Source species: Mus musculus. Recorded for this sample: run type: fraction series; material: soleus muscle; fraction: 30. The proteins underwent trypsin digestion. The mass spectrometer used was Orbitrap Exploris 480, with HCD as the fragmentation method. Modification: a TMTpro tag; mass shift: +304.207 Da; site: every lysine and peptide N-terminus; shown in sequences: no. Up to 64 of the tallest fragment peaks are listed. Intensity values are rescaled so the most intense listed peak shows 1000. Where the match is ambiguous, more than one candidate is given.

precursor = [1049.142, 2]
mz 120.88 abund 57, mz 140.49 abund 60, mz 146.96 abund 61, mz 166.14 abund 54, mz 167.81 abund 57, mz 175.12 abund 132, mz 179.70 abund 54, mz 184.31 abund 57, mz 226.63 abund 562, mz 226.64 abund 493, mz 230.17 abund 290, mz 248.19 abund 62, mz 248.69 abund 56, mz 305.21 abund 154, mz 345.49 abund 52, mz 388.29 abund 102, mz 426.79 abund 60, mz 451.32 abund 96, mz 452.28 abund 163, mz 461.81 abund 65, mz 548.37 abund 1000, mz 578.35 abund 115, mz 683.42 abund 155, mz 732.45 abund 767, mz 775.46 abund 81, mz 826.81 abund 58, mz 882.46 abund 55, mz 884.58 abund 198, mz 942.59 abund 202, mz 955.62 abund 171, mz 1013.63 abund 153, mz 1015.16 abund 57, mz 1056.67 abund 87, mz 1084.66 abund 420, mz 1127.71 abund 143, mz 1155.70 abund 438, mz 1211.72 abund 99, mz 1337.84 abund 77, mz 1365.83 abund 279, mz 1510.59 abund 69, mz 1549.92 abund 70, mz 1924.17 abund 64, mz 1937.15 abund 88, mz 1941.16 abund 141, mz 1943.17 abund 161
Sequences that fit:
- FKAEAPLPSPK (almost certain)
Calculated mass: 2096.2815 Da; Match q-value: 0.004; Protein's organism: Mus musculus; Neutral mass: 2096.269 Da; Stretches of unproven order: P6-L7, P8-S9
Labelled peaks:
| m/z | ion |
|---|---|
| 451.32 | y1 |
| 548.37 | y2 |
| 732.45 | y4 |
| 942.59 | y6 |
| 1013.63 | y7 |
| 452.28 | b1 |
| 884.58 | b2 |
| 955.62 | b3 |
| 1084.66 | b4 |
| 1155.70 | b5 |
| 578.35 | b5^2 |
| 1365.83 | b7 |
| 683.42 | b7^2 |
| 1549.92 | b9 |
| 775.46 | b9^2 |
| 1056.67 | a4 |
| 1127.71 | a5 |
| 1337.84 | a7 |
| 305.21 | cleaved tag |